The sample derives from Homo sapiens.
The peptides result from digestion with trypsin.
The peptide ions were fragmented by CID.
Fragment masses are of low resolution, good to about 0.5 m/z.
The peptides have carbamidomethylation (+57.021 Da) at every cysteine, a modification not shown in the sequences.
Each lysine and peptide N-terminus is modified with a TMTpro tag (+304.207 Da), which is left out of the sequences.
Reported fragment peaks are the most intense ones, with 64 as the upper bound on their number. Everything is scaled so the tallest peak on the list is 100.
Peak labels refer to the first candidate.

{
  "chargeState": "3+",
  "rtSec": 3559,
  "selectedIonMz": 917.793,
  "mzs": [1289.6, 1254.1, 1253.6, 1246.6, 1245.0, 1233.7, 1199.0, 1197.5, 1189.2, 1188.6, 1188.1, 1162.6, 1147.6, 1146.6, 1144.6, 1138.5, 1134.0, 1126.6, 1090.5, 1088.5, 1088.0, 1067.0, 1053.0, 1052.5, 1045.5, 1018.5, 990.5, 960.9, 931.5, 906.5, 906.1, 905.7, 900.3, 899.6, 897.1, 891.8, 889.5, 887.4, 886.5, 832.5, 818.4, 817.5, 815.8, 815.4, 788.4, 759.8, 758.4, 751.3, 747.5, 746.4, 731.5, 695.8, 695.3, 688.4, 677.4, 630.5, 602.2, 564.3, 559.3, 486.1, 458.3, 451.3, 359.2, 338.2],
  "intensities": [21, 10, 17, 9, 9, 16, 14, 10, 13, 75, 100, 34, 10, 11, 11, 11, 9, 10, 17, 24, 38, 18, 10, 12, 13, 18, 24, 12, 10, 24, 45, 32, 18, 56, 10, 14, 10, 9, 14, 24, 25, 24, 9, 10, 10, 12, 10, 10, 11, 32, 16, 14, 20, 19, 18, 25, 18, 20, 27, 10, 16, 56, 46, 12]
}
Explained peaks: 359.2 (y3), 458.3 (y4), 559.3 (y5), 630.5 (y6), 731.5 (y7), 746.4 (b4 or y15++), 817.5 (b5), 832.5 (y8), 931.5 (b6), 960.9 (b16++), 990.5 (y10), 1045.5 (b7), 1088.0 (b19-H2O++), 1146.6 (b8), 1162.6 (y12), 1188.1 (b21-H2O++), 1197.5 (b21++), 1233.7 (y13), 1253.6 (b22++), 1289.6 (b23++)
Putative peptide: VQDVANNTNEEAGDGTTTATVLAR
Assignment confidence: firm, 99%
PTMs: only the fixed ones
Calculated monoisotopic mass: 2750.3643 Da
Matched intensity: 39%
Bond coverage: 15 of 23
Source protein: 60 kDa heat shock protein, mitochondrial (HSPD1, P10809)
Residues: 98-121
Species: Homo sapiens
Neutral mass: 2750.357 Da
Cleavage: one end was not made by the enzyme
Order not shown by the fragments: V1-A5, N9-E11, G13-D14, G15-T16